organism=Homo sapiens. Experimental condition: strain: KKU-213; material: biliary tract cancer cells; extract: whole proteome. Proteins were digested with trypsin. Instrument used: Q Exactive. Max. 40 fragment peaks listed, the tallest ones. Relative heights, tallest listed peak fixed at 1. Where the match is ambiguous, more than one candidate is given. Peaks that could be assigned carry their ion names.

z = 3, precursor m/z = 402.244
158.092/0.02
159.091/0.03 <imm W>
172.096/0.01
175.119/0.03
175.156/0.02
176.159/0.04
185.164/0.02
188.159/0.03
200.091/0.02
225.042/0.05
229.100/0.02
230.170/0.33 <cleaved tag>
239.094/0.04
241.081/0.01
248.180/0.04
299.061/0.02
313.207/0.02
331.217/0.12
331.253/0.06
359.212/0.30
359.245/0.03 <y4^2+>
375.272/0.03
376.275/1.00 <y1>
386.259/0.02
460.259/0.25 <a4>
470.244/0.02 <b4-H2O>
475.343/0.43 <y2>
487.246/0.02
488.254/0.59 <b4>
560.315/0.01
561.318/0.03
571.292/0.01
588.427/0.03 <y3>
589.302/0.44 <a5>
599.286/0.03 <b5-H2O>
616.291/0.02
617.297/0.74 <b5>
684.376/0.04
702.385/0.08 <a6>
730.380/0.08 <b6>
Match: WTSLELVK(tmt)
How sure: 80%